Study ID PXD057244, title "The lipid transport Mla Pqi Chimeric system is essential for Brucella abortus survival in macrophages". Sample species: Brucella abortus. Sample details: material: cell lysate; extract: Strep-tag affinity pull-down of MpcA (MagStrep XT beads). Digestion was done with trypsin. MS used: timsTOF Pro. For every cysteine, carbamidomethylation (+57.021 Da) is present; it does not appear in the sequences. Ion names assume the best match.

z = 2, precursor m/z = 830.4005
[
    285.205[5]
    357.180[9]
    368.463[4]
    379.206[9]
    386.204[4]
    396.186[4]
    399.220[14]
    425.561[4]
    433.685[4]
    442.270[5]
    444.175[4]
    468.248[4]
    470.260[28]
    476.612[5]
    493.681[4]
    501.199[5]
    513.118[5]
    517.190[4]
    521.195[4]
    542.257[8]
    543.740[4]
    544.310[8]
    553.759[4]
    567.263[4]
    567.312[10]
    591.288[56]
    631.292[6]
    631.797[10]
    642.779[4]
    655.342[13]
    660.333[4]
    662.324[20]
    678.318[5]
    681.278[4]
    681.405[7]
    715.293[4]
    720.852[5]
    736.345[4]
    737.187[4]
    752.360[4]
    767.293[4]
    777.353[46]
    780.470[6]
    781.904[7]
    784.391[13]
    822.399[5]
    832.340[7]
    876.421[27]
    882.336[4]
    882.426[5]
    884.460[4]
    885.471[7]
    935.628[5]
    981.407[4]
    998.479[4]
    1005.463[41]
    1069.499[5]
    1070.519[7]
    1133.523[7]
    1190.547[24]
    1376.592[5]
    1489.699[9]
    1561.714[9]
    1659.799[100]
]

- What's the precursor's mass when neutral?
  With 1.00728 as the proton mass, (m/z − 1.00728) × 2 = 1658.786 Da.

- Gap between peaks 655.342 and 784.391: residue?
  It works out to 129.049, which fits glutamate (E) (residue mass 129.043).

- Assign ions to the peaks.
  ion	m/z
y3+ +FGR	379.206
y5+ +PD	591.288
y6+ +A	662.324
y7+ +D	777.353
y8+ +V	876.421
y9+ +E	1005.463
y10+ +Q	1133.523
y10++	567.263
y11+ +G	1190.547
y12++ +A	631.292
y13+ +D	1376.592
y14+ +I	1489.699
b4+	399.220
b5+ +A	470.260
b7+ +GQ	655.342
b8+ +E	784.391
b10+ +VD	998.479
b11+ +A	1069.499
y14-H2O++	736.345
parent+	1659.799

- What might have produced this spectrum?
  - GIIDAGQEVDAPDFGR, probability 99%

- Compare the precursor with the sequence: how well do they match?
  With a calculated m/z of 830.4023, the error comes to -2.1 ppm.